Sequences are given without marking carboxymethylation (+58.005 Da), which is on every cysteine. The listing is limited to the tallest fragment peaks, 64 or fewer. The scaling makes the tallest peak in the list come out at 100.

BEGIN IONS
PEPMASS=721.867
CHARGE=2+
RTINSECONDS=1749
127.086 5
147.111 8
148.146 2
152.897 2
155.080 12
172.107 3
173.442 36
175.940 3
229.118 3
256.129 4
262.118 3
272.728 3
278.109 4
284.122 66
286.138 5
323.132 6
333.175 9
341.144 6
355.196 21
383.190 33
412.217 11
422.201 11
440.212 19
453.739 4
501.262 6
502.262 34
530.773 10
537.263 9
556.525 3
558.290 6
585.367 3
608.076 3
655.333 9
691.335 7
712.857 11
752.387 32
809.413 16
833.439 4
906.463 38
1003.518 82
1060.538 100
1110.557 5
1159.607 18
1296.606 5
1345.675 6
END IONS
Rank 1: PGEVGPPGPPGPAGEK, 99%
Theoretical neutral mass: 1441.7201 Da
Intensity explained: 88%
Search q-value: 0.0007
Precursor neutral mass: 1441.719 Da
Order taken from the database: P12-A13, G14-E15
Fragment matches:
ion	m/z
a2+	127.09
y1+	147.11
b2+	155.08
internal-EV	229.12
a3+	256.13
b3+	284.12
internal-GEV	286.14
y3+	333.18
a4+	355.20
b4+	383.19
a5+	412.22
b5-H2O+	422.20
b5+	440.21
y10++	453.74
y5+	501.26
y11++	502.26
y12++	530.77
b6+	537.26
y6+	558.29
y7+	655.33
b8+	691.34
prec-H2O++	712.86
y8+	752.39
y9+	809.41
y10+	906.46
y11+	1003.52
y12+	1060.54
b13+	1110.56
y13+	1159.61
b15+	1296.61
y15+	1345.68

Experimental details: Sample organism: Homo sapiens. Conditioned medium concentrated on 3 kDa filters, protein quantified by Bradford, trypsin digestion; label-free LC-MS/MS on Ultimate 3000 HPLC with Orbitrap Fusion; Mascot search against human SwissProt. Experimental condition: strain: adipose-derived mesenchymal stromal cells; material: conditioned medium; treatment: none (resting); extract: proteins retained on 3 kDa filter. The peptides come from proteins digested with trypsin. Source instrument: Orbitrap Fusion.